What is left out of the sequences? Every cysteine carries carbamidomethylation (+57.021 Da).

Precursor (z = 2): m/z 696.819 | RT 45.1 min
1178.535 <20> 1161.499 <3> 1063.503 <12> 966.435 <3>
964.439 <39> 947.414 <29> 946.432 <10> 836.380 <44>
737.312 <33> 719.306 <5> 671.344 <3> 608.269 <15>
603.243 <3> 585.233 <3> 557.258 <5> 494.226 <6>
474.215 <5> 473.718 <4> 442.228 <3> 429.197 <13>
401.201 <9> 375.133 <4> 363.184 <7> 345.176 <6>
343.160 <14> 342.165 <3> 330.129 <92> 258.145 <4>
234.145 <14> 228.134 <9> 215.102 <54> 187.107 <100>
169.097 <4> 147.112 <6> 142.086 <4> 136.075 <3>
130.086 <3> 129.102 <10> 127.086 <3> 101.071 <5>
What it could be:
* DVDVQVENMESK (prob. 0.99)
Modified residues: none; Precursor neutral mass: 1391.623 Da; Stretches of unproven order: D1-V2
Annotation: 147.11: y1, 234.15: y2, 363.18: y3, 494.23: y4, 608.27: y5, 737.31: y6, 836.38: y7, 964.44: y8, 1063.50: y9, 1178.54: y10, 215.10: b2, 330.13: b3, 429.20: b4, 557.26: b5, 129.10: y1-H2O, 130.09: y1-NH3, 345.18: y3-H2O, 719.31: y6-H2O, 946.43: y8-H2O, 947.41: y8-NH3, 473.72: y8-H2O++, 1161.50: y10-NH3, 187.11: a2, 401.20: a4, 228.13: int(VQ), 343.16: int(DVQ), 375.13: int(ENM), 442.23: int(VDVQ), 101.07: imm. Q, 474.22: y8-H2O++ isotope

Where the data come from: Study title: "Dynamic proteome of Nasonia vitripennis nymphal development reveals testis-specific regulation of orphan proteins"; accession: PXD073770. organism=Nasonia vitripennis. Peptides were produced with trypsin as the protease. The instrument in this experiment was Q Exactive HF.